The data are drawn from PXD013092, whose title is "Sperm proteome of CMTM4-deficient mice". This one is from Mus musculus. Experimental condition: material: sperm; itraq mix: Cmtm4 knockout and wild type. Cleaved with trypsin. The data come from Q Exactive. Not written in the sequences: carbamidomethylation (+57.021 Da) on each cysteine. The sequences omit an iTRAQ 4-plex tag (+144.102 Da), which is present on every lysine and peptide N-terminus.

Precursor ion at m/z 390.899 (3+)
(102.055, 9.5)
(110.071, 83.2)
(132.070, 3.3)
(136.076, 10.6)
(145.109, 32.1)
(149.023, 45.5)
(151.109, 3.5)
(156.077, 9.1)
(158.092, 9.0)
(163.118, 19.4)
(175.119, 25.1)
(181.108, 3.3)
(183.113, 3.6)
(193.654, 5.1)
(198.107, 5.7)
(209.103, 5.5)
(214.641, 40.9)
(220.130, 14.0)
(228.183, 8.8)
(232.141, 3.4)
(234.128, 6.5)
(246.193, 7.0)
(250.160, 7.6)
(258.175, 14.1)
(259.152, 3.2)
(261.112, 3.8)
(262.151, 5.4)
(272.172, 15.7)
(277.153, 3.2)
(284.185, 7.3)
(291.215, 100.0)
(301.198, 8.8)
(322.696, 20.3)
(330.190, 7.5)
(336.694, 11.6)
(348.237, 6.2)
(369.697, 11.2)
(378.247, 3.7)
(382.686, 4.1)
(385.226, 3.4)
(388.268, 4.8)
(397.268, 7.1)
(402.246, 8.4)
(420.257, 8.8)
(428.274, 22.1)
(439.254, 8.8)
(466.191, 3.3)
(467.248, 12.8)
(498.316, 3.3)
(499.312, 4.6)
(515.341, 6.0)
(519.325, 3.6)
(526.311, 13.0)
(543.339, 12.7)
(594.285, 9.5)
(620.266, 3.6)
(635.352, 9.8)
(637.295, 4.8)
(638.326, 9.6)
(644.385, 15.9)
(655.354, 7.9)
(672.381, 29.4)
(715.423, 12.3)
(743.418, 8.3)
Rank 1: RLEEAHK (confidence 0.95)
Modified residues: only the fixed ones
Chemical formula: C45[13C]6H87N15[15N]2O14
Calculated monoisotopic mass: 1169.6760 Da
Intensity explained: 55%
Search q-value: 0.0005
Source protein: Spectrin beta chain, non-erythrocytic 1 (Sptbn1, Q62261)
Location: 1587-1593
Peak labels:
  291.215 y1
  428.274 y2
  214.641 y2^2
  499.312 y3
  250.160 y3^2
  151.109 b1^2
  543.339 b3
  272.172 b3^2
  672.381 b4
  336.694 b4^2
  743.418 b5
  397.268 b2-NH3
  526.311 b3-NH3
  655.354 b4-NH3
  515.341 a3
  644.385 a4
  715.423 a5
  385.226 parent-NH3^3
  181.108 int AH-CO
  209.103 int AH
  102.055 immonium E
  110.071 immonium H
  145.109 cleaved tag